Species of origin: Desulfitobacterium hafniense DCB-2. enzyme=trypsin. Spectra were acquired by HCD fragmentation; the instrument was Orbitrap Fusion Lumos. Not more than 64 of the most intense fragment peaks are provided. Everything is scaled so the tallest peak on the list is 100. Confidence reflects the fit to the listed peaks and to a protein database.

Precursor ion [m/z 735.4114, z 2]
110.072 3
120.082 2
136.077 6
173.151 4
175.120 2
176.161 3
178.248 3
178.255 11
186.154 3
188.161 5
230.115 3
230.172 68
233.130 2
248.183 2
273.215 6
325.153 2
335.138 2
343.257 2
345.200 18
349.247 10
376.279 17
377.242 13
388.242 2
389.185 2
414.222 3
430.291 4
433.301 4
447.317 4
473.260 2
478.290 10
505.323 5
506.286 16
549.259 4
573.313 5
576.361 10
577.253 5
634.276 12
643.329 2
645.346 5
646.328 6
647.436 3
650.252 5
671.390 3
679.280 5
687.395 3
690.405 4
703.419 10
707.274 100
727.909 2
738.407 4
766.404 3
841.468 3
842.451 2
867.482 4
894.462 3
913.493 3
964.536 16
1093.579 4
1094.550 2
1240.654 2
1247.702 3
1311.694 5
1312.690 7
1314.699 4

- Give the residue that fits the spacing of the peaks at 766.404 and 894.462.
  The match is glutamine (Q): gap 128.058, residue mass 128.059.

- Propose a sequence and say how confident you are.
  - [+229.1629]-FEPYQAEK[+229.1629] 99%

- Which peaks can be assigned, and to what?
  230.17 → intact tag
376.28 → y(1)
506.29 → b(2)
964.54 → y(6)
377.24 → b(1)
478.29 → a(2)
576.36 → y(3)
349.25 → a(1)
136.08 → imm Y
505.32 → y(2)
1093.58 → y(7)
867.48 → y(5)
738.41 → a(4)
894.46 → b(5)
766.40 → b(4)
687.40 → y(4)-17
389.19 → internal PYQ
1094.55 → b(7)
120.08 → imm F